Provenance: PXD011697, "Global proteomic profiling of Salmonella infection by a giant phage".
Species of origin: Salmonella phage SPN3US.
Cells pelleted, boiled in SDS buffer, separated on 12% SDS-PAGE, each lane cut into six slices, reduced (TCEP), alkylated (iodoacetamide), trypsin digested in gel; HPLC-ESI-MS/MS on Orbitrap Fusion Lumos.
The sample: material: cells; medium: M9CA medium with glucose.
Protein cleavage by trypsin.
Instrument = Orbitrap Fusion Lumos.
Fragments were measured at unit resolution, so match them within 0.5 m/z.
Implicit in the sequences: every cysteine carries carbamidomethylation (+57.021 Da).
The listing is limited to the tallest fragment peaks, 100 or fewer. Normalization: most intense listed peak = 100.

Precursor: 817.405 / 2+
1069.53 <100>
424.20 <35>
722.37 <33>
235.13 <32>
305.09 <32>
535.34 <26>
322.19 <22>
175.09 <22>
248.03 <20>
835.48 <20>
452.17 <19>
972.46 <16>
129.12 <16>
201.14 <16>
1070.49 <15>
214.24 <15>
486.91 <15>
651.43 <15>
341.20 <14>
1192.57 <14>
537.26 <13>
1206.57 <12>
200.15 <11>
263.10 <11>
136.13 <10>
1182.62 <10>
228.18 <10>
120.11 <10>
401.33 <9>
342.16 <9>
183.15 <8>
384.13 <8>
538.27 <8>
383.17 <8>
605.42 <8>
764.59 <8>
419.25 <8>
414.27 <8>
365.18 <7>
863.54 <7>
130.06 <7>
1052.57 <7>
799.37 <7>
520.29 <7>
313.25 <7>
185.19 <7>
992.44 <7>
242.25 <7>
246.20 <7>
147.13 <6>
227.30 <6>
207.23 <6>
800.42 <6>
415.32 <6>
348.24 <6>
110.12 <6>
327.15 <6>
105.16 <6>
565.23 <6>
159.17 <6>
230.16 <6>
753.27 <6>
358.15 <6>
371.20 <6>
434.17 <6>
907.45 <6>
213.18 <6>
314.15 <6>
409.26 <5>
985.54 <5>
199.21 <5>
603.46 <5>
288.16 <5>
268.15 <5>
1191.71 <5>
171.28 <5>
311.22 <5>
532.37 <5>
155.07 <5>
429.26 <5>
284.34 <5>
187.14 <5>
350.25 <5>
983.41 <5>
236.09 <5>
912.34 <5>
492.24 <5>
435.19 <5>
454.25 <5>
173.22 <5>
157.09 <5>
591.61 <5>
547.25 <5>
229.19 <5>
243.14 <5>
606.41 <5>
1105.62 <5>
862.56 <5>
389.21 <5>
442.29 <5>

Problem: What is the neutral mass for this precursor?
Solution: First m/z − 1.00728, then × 2: 1632.795 Da.

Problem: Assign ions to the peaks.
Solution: 175.09 = y1 +R, 322.19 = y2 +F, 538.27 = y4 +SE, 651.43 = y5 +L, 722.37 = y6 +A, 835.48 = y7 +I, 972.46 = y8 +H, 486.91 = y8^2, 1069.53 = y9 +P, 535.34 = y9^2, 1182.62 = y10 +L, 248.03 = b2 +SC, 305.09 = b3 +G, 452.17 = b4 +F, 565.23 = b5 +L, 799.37 = b7 +PH, 912.34 = b8 +I, 983.41 = b9 +A, 157.09 = y1-H2O, 520.29 = y4-H2O, 1052.57 = y9-NH3, 547.25 = b5-H2O, 424.20 = a4, 537.26 = a5, 110.12 = imm(H), 120.11 = imm(F), 1070.49 = y9 13C

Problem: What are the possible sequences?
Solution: SCGFLPHIALSEFR, probable

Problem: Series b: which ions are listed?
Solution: b2, b3, b4, b5, b7, b8 and b9.